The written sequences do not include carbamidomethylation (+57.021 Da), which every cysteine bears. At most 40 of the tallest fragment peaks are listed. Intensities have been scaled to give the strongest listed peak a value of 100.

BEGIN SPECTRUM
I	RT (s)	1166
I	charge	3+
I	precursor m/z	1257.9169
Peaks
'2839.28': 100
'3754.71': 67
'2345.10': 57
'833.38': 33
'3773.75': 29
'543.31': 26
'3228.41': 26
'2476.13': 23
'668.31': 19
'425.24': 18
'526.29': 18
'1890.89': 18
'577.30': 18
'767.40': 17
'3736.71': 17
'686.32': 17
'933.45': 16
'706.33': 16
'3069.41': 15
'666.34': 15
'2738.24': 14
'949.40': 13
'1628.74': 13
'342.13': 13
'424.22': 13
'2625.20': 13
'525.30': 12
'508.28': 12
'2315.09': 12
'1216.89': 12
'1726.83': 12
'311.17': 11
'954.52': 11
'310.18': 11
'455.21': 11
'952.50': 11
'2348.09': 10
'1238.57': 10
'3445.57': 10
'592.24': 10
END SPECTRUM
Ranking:
1. QVTLTCMVTDFM[+15.9949]PEDIYVEW[+15.9949]TNNGKTELNYK	60%
2. QVTLTCMVTDFMP[+15.9949]EDIYVEW[+15.9949]TNNGKTELNYK	20%
3. QVTLTCMVTDFM[+15.9949]P[+15.9949]EDIYVEWTNNGKTELNYK	10%
The site of the modification is ambiguous.
Annotation for the first candidate: 310.18 y2; 311.17 b3-H2O; 342.13 internal PED; 424.22 y3; 425.24 b4-NH3; 455.21 internal PEDI; 525.30 b5-H2O; 526.29 b5-NH3; 543.31 b5; 666.34 y5; 686.32 b6-NH3; 767.40 y6; 933.45 b8; 952.50 y8; 1238.57 y20++; 2476.13 y20; 2738.24 y22; 2839.28 y23; 3069.41 y25; 3445.57 b29-NH3

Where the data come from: organism=Saccharomyces cerevisiae. Sample details: genotype: wild type. The sample was digested using trypsin.